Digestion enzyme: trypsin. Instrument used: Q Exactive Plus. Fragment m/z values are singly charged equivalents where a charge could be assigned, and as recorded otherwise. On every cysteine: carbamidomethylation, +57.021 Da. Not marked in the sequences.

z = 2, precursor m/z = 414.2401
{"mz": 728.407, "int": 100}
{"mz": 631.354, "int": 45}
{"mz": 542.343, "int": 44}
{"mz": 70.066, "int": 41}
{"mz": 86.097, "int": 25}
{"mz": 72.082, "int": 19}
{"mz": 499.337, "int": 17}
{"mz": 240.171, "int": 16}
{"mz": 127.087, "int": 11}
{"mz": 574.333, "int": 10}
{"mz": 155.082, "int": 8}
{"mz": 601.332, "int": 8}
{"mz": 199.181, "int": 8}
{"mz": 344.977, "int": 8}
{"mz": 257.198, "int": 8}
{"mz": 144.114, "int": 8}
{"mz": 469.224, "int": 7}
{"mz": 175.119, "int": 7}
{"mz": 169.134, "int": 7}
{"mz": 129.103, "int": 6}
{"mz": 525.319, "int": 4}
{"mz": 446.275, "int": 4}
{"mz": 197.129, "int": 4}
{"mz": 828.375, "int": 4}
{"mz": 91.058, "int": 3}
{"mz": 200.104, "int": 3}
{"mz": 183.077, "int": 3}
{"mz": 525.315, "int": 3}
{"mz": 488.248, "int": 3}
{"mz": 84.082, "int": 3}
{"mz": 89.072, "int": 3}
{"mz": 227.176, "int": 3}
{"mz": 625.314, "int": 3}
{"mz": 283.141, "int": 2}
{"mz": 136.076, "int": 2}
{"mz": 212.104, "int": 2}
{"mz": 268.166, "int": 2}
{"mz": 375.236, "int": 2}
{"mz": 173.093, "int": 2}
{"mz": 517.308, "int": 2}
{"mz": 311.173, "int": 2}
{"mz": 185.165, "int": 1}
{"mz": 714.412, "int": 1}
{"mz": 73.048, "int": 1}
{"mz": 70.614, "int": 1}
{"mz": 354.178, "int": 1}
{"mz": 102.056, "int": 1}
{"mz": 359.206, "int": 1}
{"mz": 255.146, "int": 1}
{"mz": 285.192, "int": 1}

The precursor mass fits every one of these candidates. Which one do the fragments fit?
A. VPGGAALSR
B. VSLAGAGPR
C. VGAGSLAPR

The peptide is VPGGAALSR (A). The matched b and y ions number 9 for A, 2 for B and 2 for C.

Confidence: 0.99
Fragment assignments: 175.119 y1, 375.236 y3, 446.275 y4, 517.308 y5, 574.333 y6, 631.354 y7, 728.407 y8, 197.129 b2, 311.173 b4, 169.134 a2, 127.087 PG-CO internal, 155.082 PG internal, 200.104 GAA internal, 212.104 PGG internal, 283.141 PGGA internal, 354.178 PGGAA internal, 70.066 imm(P), 72.082 imm(V), 86.097 imm(L/I)